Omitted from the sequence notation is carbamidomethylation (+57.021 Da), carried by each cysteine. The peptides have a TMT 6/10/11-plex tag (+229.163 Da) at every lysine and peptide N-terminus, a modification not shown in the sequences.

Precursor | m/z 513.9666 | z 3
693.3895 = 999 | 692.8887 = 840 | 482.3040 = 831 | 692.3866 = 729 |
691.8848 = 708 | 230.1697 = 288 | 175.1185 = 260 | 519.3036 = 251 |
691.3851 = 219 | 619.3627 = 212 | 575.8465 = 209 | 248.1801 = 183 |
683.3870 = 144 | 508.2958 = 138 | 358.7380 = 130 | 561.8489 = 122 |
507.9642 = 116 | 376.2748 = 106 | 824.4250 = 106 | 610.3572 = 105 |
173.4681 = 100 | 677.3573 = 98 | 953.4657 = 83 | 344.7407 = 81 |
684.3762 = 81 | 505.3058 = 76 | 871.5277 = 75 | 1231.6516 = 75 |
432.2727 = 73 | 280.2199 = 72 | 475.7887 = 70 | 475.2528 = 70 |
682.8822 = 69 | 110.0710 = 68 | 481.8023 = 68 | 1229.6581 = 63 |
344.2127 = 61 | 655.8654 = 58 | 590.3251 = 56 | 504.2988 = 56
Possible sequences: {"KEFSSLSQR": "99%"}
Elemental formula: C62[13C]8H116N16[15N]2O20
Calculated monoisotopic mass: 1538.8822 Da
Precursor error: -2.8 ppm
Organism: Chaetomium thermophilum
Observed mass: 1538.878 Da
Peak annotations: 175.1185 = y1, 590.3251 = y5, 677.3573 = y6, 824.4250 = y7, 953.4657 = y8, 358.7380 = b2++, 432.2727 = b3++, 475.7887 = b4++, 519.3036 = b5++, 575.8465 = b6++, 619.3627 = b7++, 683.3870 = b8++, 610.3572 = b7-H2O++, 507.9642 = p-H2O+++, 508.2958 = p-NH3+++, 230.1697 = intact tag

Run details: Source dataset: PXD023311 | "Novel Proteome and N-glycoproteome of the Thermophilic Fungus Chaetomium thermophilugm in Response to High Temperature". organism=Thermochaetoides thermophila. Sample details: strain: CGMCC 3.17990; material: mycelium; medium: CCM medium; time: 3 days growth; temperature: 30, 50 and 55 °C mixed in one TMT set; fraction: 18. Digested with trypsin. Measured on Q Exactive Plus (HCD).